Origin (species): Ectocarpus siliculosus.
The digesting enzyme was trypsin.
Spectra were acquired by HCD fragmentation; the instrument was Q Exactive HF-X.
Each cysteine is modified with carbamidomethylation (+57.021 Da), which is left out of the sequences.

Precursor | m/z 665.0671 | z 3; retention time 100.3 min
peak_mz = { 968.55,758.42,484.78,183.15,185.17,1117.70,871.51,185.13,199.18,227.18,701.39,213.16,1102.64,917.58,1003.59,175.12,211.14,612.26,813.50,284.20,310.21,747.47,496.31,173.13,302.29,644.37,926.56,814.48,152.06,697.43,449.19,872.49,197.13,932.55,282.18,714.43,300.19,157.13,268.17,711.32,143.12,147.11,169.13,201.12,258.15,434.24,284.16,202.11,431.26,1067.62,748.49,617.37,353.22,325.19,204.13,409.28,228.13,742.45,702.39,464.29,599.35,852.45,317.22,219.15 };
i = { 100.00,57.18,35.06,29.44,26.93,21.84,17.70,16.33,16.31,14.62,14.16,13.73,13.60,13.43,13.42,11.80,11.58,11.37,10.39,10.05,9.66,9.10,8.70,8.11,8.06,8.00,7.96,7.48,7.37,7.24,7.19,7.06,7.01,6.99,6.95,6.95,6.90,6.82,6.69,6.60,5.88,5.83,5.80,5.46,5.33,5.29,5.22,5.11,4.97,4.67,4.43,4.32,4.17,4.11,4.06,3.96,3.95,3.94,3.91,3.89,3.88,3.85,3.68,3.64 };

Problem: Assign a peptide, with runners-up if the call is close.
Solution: LAVFVSPVLVPLGGPLASTR
Confidence: almost certain, 99%
Alternative assignments: none

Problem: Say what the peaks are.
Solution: {"175.12": "y1", "434.24": "y4", "644.37": "y6", "701.39": "y7", "758.42": "y8", "871.51": "y9", "968.55": "y10", "484.78": "y10^2", "1067.62": "y11", "185.13": "b2", "284.20": "b3", "431.26": "b4", "617.37": "b6", "714.43": "b7", "599.35": "b6-18", "157.13": "a2", "169.13": "PV-28 internal", "183.15": "PL-28 internal", "185.17": "VL-28 internal", "197.13": "PV internal", "211.14": "PL internal", "213.16": "VL internal", "228.13": "LGG internal", "268.17": "PLG internal", "282.18": "PLA internal", "284.16": "VSP internal", "310.21": "PVL internal", "325.19": "PLGG internal", "409.28": "PVLV internal"}

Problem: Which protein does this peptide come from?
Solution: Homoserine dehydrogenase (HSDH, D8LHG9), residues 264 to 283.